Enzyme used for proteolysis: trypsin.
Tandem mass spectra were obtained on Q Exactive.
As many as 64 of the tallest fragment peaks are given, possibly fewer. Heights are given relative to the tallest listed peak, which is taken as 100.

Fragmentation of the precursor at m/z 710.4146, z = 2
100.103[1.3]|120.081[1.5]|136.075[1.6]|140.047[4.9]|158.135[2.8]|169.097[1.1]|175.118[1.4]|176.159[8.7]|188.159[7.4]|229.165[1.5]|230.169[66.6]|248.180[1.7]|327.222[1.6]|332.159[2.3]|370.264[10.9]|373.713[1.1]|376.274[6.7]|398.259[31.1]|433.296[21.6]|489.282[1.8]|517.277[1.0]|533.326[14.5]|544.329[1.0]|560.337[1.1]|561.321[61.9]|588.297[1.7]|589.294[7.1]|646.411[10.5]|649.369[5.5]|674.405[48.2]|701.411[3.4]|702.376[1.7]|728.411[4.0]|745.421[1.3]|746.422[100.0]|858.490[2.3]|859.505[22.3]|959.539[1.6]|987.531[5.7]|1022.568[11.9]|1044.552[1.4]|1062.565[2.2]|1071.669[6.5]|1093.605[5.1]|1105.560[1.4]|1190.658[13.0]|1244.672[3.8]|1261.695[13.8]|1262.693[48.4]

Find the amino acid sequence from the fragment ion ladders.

Precursor neutral mass is 1418.815 Da (m/z 710.4146, charge state 2+).

y series, read from the C-terminus, starting from water plus a proton (19.018):
y1 376.274: +357.256 = K(+229.16)
y2 433.296: +57.022 = G
y4 649.369: +216.073 = a gap that could be D + T, or E + S
y5 746.422: +97.053 = P
y6 859.505: +113.083 = L/I
y7 1022.568: +163.063 = Y
y8 1093.605: +71.037 = A
MH+ minus the last y ion: 326.22 = P with the terminal +229.16

b series read N-terminus first; origin at a proton (1.007):
b1 327.222: +326.215 = P with the terminal +229.16
b2 398.259: +71.037 = A
b3 561.321: +163.062 = Y
b4 674.405: +113.084 = L/I
b6 858.490: +184.085 = a gap that could be P + S
b7 987.531: +129.041 = E
b8 1044.552: +57.021 = G
Remainder from the last b ion to MH+ minus water: 357.26 = K(+229.16)

Between the cleavages of b 858.490 and y 649.369, by the precursor mass: 87.03 = S

Sequence matched: [TMT6plex]-PAYLPSEGK[TMT6plex] (theoretical mass 1418.818 Da). The ladders do not distinguish L from I.

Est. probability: 0.99
Peak annotations: Imm-Y at 136.075 | intact tag at 230.169 | b1 at 327.222 | a2 at 370.264 | y5^2 at 373.713 | y1 at 376.274 | b2 at 398.259 | y2 at 433.296 | a3 at 533.326 | y3-H2O at 544.329 | b3 at 561.321 | a4 at 646.411 | y4 at 649.369 | b4 at 674.405 | prec-H2O^2 at 701.411 | y5-H2O at 728.411 | y5 at 746.422 | b6 at 858.490 | y6 at 859.505 | a7 at 959.539 | b7 at 987.531 | y7 at 1022.568 | b8 at 1044.552 | y8 at 1093.605